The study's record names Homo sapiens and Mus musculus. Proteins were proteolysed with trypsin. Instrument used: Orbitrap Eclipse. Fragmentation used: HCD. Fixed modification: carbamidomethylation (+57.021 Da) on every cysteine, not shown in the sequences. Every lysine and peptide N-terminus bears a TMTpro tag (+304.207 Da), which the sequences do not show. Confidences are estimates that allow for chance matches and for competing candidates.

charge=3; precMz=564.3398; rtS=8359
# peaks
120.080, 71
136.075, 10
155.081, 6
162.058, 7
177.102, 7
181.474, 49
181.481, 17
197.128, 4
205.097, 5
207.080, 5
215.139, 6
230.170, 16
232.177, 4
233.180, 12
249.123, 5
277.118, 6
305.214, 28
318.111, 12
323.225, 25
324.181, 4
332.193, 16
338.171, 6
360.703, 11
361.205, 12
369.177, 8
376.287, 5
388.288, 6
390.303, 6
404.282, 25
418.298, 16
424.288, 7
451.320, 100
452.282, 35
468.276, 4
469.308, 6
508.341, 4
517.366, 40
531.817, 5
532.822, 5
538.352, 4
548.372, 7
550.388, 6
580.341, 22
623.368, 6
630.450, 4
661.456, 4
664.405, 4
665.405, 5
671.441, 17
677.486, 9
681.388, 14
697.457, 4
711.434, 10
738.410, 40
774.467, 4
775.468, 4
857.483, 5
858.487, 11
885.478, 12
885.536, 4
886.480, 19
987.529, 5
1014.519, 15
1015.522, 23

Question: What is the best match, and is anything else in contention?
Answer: FQTGFEILK (confidence 0.99)

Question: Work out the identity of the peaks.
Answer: 120.080 is imm F, 305.214 is cleaved tag, 424.288 is a(1), 451.320 is y(1), 452.282 is b(1), 580.341 is b(2), 677.486 is y(3), 681.388 is b(3), 738.410 is b(4), 857.483 is a(5), 885.478 is b(5), 1014.519 is b(6)